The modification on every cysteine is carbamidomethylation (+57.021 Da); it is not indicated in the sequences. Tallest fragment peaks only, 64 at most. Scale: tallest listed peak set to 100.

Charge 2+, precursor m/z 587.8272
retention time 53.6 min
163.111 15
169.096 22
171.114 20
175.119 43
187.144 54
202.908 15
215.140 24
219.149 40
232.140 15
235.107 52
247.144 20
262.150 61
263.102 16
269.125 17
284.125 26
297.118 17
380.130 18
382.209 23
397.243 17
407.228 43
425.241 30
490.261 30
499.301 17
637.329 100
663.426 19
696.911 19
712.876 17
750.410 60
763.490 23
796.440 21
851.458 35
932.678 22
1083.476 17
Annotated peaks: y1 +R (175.12), y2 +S (262.15), y4 +LD (490.26), y5 +F (637.33), y6 +L (750.41), y7 +T (851.46), b4 (425.24), b4-H2O (407.23), a4 (397.24), int(LT-CO) (187.14), int(LT) (215.14)
Assignment: (-17.03)-QVLTLFLDSR (confidence 99%)
Mods: cyclisation to pyroglutamate on the N-terminus | Formula: C54H87N13O16 | Matched intensity: 51% | Backbone bonds with an ion: 6 of 9

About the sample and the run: Sample source (organism): Nicotiana benthamiana. The sample: material: leaf; treatment: biotin labelling; extract: streptavidin enrichment of biotinylated proteins. Protease: trypsin. Spectra were recorded on Q Exactive using HCD fragmentation.